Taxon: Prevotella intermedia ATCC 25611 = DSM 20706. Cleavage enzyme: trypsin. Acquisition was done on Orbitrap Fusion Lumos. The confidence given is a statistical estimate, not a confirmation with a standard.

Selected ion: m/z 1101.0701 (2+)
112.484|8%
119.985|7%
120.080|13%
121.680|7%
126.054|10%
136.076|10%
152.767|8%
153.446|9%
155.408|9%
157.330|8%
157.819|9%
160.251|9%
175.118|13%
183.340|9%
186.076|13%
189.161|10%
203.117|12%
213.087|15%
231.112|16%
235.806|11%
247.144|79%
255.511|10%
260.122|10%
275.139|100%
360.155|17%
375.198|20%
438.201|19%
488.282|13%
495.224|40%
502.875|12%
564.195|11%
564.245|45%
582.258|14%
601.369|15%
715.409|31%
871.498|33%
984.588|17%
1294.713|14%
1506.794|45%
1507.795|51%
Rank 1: (+26.02)-TFYGSLPDFYIGVNLLNGGK (0.90)
Modifications: an acetaldehyde adduct on the N-terminus; Calculated monoisotopic mass: 2200.1205 Da; Precursor mass error: +2.4 ppm; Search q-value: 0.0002; Observed mass: 2200.126 Da; Residues the ladder does not order: T1-F2, P7-D8, F9-Y10, G12-V13, N17-K20
Annotated peaks: 120.080: imm. F, 136.076: imm. Y, 213.087: PD internal, 247.144: a_2, 275.139: b_2, 360.155: PDF internal, 375.198: y_4, 438.201: b_3, 488.282: y_5, 495.224: b_4, 564.245: b_5-H2O, 582.258: b_5, 601.369: y_6, 715.409: y_7, 871.498: y_9, 984.588: y_10, 1294.713: y_12, 1506.794: y_14, 1507.795: y_14 M+1